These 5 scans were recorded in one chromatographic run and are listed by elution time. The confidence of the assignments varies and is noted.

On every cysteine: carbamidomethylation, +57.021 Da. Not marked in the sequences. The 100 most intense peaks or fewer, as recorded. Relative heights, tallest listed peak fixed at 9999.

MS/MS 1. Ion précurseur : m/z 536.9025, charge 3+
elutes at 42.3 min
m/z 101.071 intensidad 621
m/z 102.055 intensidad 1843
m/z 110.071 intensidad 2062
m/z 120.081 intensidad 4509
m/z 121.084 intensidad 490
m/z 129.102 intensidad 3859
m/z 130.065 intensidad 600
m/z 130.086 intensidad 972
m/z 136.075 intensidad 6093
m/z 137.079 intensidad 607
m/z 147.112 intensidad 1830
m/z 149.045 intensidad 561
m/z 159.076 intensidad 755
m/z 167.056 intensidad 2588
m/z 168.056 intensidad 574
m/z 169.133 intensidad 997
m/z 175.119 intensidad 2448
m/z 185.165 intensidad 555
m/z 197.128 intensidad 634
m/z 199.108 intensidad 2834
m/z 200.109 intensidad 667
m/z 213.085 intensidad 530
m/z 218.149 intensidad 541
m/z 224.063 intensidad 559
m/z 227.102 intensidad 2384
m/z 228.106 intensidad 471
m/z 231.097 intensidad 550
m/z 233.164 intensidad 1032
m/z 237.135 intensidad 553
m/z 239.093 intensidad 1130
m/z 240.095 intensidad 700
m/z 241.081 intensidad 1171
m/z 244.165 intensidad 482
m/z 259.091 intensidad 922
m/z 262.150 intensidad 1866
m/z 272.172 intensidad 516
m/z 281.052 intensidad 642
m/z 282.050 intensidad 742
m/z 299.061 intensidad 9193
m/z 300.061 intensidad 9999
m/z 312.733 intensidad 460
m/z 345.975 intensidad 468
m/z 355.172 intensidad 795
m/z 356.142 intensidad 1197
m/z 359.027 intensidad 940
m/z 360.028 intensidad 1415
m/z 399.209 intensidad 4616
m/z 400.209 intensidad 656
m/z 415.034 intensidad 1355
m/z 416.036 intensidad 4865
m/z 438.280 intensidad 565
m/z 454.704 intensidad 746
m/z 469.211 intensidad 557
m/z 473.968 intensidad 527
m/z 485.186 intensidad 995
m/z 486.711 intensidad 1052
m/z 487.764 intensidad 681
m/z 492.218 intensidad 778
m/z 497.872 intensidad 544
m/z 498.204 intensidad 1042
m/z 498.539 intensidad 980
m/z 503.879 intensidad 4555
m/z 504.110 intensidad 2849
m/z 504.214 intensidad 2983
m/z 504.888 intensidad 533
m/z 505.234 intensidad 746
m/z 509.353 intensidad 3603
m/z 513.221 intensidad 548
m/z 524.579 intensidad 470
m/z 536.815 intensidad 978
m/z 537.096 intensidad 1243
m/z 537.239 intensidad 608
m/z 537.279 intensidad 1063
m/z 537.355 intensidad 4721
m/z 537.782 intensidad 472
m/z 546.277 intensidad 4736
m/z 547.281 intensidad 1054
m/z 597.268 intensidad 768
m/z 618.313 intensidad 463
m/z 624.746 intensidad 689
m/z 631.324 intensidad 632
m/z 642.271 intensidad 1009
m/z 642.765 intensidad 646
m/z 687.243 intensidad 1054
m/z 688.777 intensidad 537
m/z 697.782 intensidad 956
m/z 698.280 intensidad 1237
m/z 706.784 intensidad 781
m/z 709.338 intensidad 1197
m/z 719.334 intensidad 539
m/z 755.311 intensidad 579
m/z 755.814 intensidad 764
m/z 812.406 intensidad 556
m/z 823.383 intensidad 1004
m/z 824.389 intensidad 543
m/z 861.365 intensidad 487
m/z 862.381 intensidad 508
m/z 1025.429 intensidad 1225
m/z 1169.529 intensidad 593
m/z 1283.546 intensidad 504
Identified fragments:
102.055	immonium E
110.071	immonium H
120.081	immonium F
121.084	immonium F 13C
136.075	immonium Y
137.079	immonium Y 13C
169.133	a2+
175.119	y1+
197.128	b2+
262.150	y2+
355.172	y5++
356.142	internal PEE
399.209	y3+
400.209	y3+ 13C
485.186	internal PEEE
503.879	y12+++
504.214	y12+++ 13C
513.221	y8++
546.277	y4+
547.281	y4+ 13C
642.271	y10++
687.243	internal PEEESD
697.782	y11-H2O++
698.280	y11-NH3++
706.784	y11++
709.338	y5+
755.311	y12++
755.814	y12++ 13C
823.383	y6+
824.389	y6+ 13C
1025.429	y8+
Candidate peptides:
1. VPEEESDNYFHSR [secure, 99%]
Mass error: +0.3 ppm | Bond coverage: 10 of 12 | Observed mass: 1607.686 Da

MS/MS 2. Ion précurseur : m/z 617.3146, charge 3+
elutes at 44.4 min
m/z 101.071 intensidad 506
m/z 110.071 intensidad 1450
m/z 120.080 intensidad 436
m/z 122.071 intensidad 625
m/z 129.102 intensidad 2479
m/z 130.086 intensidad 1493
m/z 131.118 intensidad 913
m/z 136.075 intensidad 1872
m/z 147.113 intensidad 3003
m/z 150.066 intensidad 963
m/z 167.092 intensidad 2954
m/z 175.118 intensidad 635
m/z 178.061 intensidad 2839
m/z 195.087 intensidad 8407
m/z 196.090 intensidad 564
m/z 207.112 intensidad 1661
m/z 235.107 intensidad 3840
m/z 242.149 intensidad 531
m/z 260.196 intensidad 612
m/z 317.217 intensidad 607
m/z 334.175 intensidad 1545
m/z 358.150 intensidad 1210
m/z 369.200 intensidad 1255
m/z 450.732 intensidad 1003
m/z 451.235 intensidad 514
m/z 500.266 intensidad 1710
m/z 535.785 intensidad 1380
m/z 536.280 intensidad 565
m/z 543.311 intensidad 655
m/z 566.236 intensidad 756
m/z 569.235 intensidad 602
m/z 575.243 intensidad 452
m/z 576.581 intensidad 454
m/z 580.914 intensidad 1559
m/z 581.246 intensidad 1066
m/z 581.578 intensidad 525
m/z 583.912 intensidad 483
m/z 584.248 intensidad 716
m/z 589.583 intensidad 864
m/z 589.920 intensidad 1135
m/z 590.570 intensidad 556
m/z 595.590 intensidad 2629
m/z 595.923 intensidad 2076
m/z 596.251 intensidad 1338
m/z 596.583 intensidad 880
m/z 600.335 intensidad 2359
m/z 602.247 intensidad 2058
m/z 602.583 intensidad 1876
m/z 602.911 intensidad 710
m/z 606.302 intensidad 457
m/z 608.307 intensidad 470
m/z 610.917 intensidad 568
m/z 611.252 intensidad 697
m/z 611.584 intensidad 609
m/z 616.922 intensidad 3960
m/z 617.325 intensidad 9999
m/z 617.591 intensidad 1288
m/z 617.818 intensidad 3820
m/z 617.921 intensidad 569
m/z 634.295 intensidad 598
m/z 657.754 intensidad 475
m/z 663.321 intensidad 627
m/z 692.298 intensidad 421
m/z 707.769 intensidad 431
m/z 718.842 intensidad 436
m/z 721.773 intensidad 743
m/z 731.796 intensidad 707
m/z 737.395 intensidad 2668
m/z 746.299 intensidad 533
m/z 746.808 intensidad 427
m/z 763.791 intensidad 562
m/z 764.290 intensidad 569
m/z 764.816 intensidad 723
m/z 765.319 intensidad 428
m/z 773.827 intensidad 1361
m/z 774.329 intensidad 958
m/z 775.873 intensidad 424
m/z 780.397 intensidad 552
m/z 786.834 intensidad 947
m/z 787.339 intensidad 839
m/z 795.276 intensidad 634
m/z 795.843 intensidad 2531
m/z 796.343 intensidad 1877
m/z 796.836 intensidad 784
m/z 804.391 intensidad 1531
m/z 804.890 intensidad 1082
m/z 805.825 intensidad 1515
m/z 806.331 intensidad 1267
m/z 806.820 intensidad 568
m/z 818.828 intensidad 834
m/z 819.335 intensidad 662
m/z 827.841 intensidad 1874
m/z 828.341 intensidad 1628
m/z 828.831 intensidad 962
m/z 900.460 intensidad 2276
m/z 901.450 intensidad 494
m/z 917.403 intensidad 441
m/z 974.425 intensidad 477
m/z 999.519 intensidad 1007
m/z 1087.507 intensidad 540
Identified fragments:
101.071	immonium Q
120.080	immonium F
175.118	y1+
242.149	b2+
663.321	y12++
718.842	y13-NH3++
775.873	y14++
780.397	y6+
804.391	y15++
804.890	y15++ 13C
Candidate peptides:
1. LQGPQSSGSVQSEFNKR as its M+1 isotope [uncertain, 55%]
Observed mass: 1848.922 Da (M+1 peak)

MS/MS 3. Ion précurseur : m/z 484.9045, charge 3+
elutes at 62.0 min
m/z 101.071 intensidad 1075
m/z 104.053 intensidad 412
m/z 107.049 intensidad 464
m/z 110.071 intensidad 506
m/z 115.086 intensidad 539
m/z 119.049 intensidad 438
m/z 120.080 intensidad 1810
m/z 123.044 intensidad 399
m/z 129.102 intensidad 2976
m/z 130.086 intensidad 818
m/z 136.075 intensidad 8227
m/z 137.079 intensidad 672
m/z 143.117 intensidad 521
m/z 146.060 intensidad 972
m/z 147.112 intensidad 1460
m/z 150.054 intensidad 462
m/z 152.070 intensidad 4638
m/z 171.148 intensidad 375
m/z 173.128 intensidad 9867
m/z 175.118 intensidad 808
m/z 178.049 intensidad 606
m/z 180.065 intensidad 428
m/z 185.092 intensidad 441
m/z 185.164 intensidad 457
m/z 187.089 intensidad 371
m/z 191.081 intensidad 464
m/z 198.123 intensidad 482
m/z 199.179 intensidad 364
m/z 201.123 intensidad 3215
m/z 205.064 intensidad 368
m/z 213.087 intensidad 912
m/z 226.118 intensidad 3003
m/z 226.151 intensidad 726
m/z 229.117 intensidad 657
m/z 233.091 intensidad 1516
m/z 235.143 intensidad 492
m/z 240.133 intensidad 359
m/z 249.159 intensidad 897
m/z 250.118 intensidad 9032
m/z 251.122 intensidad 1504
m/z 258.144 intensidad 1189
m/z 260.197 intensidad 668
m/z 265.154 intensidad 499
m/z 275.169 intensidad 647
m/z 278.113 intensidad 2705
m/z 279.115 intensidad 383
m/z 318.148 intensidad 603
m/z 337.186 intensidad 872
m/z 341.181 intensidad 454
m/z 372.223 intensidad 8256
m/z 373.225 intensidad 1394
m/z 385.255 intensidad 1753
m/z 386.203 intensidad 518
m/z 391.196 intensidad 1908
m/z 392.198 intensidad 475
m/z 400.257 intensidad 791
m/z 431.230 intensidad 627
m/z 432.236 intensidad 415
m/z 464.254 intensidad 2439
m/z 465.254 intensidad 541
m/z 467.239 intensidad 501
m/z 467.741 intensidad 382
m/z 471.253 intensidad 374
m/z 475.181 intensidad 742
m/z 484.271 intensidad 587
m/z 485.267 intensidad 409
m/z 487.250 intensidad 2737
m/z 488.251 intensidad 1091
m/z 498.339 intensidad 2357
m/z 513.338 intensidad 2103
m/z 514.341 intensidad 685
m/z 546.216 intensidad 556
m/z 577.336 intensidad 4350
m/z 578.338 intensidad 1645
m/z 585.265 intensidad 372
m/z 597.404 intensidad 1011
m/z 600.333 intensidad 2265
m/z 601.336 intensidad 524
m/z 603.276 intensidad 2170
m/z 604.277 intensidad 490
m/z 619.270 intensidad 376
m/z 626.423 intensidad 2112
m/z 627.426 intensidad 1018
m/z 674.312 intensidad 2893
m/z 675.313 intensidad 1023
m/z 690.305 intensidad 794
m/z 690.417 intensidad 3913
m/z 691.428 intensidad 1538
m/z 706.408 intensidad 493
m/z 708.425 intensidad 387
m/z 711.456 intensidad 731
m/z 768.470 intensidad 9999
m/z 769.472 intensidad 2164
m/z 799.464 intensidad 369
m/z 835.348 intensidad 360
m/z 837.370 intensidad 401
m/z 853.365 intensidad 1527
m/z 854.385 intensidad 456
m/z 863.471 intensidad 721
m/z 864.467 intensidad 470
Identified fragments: no ion series assigned
Candidate peptides: unknown
Observed mass: 1451.692 Da

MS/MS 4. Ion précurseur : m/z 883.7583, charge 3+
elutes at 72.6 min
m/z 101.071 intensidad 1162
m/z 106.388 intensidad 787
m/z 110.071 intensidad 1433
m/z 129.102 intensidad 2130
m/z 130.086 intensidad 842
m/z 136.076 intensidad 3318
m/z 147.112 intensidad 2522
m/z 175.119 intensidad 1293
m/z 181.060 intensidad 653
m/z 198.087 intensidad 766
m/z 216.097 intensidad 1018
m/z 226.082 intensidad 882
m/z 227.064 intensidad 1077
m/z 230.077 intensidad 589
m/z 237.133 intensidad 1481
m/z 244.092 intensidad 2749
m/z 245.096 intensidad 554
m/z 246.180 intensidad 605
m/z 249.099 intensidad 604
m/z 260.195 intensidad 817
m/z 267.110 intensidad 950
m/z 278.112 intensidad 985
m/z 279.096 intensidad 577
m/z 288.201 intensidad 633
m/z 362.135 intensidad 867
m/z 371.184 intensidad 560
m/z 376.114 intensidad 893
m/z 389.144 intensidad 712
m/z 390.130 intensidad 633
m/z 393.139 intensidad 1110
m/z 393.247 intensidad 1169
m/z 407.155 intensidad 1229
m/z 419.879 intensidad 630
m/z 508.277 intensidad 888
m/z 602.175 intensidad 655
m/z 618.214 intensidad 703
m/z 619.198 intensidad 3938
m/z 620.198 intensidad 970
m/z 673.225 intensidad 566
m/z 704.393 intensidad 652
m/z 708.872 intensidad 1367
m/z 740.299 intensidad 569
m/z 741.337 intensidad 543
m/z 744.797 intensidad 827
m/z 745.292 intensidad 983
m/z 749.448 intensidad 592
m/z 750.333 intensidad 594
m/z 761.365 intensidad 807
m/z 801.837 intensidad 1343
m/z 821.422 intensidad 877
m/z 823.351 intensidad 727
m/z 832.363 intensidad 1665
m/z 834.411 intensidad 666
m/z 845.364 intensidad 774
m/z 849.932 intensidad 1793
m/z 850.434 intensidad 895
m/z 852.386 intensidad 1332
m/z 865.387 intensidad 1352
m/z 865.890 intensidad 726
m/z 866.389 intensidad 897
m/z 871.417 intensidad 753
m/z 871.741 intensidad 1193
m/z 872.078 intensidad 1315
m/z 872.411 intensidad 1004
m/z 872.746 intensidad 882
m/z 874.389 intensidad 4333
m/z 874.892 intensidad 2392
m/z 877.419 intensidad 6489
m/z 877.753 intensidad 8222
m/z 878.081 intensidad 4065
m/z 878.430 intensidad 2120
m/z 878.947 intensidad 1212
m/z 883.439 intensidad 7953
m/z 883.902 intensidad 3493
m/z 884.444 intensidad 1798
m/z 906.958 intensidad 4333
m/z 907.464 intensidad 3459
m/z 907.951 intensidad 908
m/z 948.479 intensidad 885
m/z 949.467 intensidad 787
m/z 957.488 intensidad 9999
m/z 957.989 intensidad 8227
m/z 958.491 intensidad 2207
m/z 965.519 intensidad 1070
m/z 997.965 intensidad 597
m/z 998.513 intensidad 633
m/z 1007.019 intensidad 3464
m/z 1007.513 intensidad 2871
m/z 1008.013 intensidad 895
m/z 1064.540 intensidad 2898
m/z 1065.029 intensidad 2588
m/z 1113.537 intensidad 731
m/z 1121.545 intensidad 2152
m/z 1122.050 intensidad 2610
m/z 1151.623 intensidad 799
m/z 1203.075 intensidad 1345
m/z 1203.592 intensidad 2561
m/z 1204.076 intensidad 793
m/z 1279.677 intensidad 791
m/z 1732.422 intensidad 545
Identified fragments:
101.071	a1+
110.071	immonium H
129.102	y1-H2O+
130.086	y1-NH3+
136.076	immonium Y
147.112	y1+
216.097	a2+
226.082	b2-H2O+
227.064	b2-NH3+
230.077	internal ND
244.092	b2+
245.096	b2+ 13C
246.180	y2+
278.112	internal YN
279.096	internal DY
389.144	b3-H2O+
390.130	b3-NH3+
393.139	internal DYN
393.247	y3+
407.155	b3+
508.277	y4+
618.214	b5-H2O+
619.198	b5-NH3+
620.198	b5-NH3+ 13C
708.872	y12++
740.299	b14-H2O++
749.448	y6+
821.422	y14++
849.932	y15++
850.434	y15++ 13C
877.419	prec-H2O+++
877.753	prec-H2O+++ 13C
878.081	prec-H2O+++ 13C2
906.958	y17++
907.464	y17++ 13C
948.479	y18-H2O++
957.488	y18++
957.989	y18++ 13C
958.491	y18++ 13C2
965.519	y8+
998.513	y19-NH3++
1007.019	y19++
1007.513	y19++ 13C
1008.013	y19++ 13C2
1064.540	y20++
1121.545	y21++
1122.050	y21++ 13C
1151.623	y10+
1203.075	y22++
1279.677	y11+
Candidate peptides:
1. QDYNDVTGGGPQHQSVSELKDFVK as its M+1 isotope [secure, 99%]
Bond coverage: 17 of 23 | Source protein: SM/Sec1-family protein (Mp_4g15500, A0AAF6BA78) | Organism: Marchantia polymorpha | Observed mass: 2648.253 Da (M+1 peak)

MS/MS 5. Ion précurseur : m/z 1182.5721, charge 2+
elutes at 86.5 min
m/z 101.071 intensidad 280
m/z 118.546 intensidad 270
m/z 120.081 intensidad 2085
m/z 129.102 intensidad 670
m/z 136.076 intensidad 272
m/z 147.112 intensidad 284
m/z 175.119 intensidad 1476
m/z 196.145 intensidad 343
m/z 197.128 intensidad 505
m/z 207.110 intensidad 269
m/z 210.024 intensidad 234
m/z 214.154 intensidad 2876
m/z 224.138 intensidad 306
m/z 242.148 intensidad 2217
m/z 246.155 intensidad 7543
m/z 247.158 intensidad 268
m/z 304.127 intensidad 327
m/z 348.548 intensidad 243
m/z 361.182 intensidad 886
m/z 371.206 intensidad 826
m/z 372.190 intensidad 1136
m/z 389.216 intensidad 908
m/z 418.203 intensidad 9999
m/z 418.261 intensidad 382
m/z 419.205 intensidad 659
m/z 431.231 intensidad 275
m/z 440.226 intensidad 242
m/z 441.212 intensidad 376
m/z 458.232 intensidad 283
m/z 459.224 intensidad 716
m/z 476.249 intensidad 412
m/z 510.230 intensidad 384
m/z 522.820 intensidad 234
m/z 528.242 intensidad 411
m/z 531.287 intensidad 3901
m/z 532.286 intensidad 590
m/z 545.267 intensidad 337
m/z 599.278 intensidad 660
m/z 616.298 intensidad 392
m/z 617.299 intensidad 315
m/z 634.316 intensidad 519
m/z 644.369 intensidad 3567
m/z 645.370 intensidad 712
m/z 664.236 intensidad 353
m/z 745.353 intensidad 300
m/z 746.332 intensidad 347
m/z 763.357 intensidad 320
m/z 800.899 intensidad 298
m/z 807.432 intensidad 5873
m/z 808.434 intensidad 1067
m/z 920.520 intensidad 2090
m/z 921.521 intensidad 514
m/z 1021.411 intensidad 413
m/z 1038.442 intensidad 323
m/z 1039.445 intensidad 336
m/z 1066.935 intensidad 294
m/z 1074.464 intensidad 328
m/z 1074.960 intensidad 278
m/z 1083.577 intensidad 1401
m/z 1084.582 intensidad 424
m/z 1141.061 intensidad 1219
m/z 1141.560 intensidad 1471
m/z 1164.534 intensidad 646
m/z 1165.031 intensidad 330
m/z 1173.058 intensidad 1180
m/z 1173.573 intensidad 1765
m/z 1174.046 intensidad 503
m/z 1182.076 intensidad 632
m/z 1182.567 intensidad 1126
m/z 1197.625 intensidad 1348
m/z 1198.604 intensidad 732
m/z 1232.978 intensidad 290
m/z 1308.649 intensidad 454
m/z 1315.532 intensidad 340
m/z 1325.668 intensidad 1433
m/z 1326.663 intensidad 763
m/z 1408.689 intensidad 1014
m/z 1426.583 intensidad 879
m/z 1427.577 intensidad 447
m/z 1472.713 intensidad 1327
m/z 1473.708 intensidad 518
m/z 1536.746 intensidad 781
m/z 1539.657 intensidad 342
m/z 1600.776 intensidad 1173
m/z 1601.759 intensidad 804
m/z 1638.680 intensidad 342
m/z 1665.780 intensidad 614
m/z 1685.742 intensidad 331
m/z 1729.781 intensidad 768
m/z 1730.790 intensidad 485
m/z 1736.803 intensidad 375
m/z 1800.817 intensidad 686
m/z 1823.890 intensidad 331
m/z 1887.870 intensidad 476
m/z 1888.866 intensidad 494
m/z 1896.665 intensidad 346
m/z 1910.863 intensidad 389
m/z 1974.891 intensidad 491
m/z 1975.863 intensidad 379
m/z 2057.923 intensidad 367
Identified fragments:
101.071	a1+
120.081	immonium F
136.076	immonium Y
175.119	y1+
214.154	a2+
224.138	b2-H2O+
242.148	b2+
246.155	y2+
247.158	y2+ 13C
361.182	y3+
371.206	b3-H2O+
372.190	b3-NH3+
389.216	b3+
418.203	y4+
419.205	y4+ 13C
458.232	b4-H2O+
459.224	b4-NH3+
476.249	b4+
531.287	y5+
532.286	y5+ 13C
545.267	b5-H2O+
616.298	b6-H2O+
617.299	b6-H2O+ 13C
634.316	b6+
644.369	y6+
645.370	y6+ 13C
745.353	b7-H2O+
746.332	b7-NH3+
763.357	b7+
800.899	y13++
807.432	y7+
808.434	y7+ 13C
920.520	y8+
921.521	y8+ 13C
1021.411	b9-NH3+
1038.442	b9+
1039.445	b9+ 13C
1083.577	y9+
1084.582	y9+ 13C
1173.058	prec-H2O++
1197.625	y10+
1308.649	y11-NH3+
1325.668	y11+
1326.663	y11+ 13C
1426.583	b12-NH3+
1427.577	b12-NH3+ 13C
1472.713	y12+
1473.708	y12+ 13C
1539.657	b13-NH3+
1600.776	y13+
1823.890	y16-CH4SO+
1887.870	y16+
1888.866	y16+ 13C
1974.891	y17+
Candidate peptides:
1. QIFSSAEQM[Oxidation]QNYIYLIGDAR as its M+1 isotope [secure, 99%]
Bond coverage: 17 of 19 | Source protein: Metallo-beta-lactamase domain-containing protein (AXG93_3960s1260, A0A176VJW4) | Organism: Marchantia polymorpha | Observed mass: 2363.130 Da (M+1 peak)

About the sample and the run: Source organism: Marchantia polymorpha. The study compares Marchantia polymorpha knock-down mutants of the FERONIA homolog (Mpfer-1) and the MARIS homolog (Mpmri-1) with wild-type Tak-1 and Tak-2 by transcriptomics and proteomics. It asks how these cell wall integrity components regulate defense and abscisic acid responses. Conditions of this sample: run type: fraction series; material: thallus with rhizoids; pooled conditions: Tak-1, Tak-2, Mpfer-1, Mpmri-1; extract: strong cation exchange fractionation; fraction: SCX fraction 8. Digestion protease: trypsin. Data were collected with HCD fragmentation on Q Exactive Plus.